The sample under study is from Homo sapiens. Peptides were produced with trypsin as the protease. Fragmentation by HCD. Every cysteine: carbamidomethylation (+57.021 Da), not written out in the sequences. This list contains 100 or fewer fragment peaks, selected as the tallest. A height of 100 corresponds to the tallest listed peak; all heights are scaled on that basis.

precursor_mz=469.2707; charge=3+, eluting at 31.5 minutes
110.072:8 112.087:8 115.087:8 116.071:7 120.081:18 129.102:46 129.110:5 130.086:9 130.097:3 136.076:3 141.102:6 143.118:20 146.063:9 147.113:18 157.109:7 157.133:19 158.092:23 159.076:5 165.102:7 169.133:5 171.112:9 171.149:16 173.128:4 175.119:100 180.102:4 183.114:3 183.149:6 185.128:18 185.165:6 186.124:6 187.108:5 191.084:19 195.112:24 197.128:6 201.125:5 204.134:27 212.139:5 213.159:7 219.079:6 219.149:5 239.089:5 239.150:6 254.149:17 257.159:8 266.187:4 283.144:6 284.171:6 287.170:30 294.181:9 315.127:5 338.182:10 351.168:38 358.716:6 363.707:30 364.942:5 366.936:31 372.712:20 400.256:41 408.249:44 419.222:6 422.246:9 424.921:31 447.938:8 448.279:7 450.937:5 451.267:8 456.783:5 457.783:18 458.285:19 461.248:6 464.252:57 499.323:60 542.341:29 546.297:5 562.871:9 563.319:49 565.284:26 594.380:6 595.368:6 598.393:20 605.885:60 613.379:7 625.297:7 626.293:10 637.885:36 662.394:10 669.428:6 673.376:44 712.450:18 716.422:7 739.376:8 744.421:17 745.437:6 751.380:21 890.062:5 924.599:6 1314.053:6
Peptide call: MSLRGKAVVLM(+15.99)GK
Estimated confidence: confident
Monoisotopic mass: 1404.7945 Da
Cleavages seen: 9 of 12
Protein: Large ribosomal subunit protein uL10 (RPLP0, P05388)
Residues: 45-57
Taxon: Homo sapiens
Observed mass: 1404.790 Da
Residues whose order the peaks leave open: L3-K6
What each peak is: 605.885 = y12-CH4SO^2+ | 499.323 = y5-CH4SO | 464.252 = y4 | 563.319 = y5 | 129.102 = y1-H2O | 673.376 = b6 | 400.256 = y4-CH4SO | 351.168 = y3 | 637.885 = y12^2+ | 287.170 = y3-CH4SO | 363.707 = b7-H2O^2+ | 204.134 = y2 | 598.393 = y6-CH4SO | 372.712 = b7^2+ | 191.084 = a2 | 147.113 = y1 | 744.421 = b7 | 662.394 = y6 | 130.086 = y1-NH3 | 422.246 = b8^2+ | 447.938 = parent-CH4SO^3+ | 112.087 = R-NH3 immonium | 257.159 = internal GKA | 451.267 = y9-NH3^2+ | 716.422 = a7 | 219.079 = b2 | 186.124 = y2-H2O | 669.428 = y7-CH4SO | 546.297 = y5-NH3 | 187.108 = y2-NH3